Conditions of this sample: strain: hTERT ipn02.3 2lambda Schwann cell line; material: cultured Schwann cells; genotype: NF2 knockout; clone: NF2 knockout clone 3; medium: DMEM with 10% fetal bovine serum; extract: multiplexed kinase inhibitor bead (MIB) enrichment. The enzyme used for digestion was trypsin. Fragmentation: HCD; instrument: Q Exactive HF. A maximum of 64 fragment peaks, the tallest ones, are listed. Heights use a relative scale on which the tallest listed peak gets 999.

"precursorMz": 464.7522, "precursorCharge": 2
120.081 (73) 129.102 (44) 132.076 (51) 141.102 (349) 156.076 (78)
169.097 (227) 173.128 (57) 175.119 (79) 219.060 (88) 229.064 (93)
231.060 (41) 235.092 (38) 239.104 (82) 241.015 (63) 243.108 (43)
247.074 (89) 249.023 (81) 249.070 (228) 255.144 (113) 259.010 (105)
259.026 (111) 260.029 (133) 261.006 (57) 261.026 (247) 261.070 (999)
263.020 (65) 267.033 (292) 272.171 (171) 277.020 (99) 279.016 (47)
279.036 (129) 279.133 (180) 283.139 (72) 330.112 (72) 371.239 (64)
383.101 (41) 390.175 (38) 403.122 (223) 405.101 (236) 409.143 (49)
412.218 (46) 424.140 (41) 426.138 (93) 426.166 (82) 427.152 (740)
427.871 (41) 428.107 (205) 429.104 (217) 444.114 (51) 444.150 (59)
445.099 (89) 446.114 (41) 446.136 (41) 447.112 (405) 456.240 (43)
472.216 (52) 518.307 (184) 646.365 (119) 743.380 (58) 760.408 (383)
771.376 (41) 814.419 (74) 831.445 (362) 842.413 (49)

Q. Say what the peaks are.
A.
175.119	y1 +R
272.171	y2 +P
371.239	y3 +V
518.307	y4 +F
646.365	y5 +Q
760.408	y6 +N
831.445	y7 +A
169.097	b2 +PA
283.139	b3 +N
743.380	y6-NH3
814.419	y7-NH3
141.102	a2
255.144	a3
456.240	prec-NH3++
390.175	int(NQF)
120.081	imm. F

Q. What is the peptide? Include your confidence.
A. PANQFVPR (high)

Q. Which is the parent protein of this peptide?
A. Casein kinase II subunit beta (CSNK2B, P67870), residues 179 to 186.

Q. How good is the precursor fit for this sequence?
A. Calculated m/z: 464.7536; error: -3.0 ppm.

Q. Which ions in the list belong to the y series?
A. y1, y2, y3, y4, y5, y6 and y7.

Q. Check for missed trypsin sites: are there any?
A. Missed sites: 0.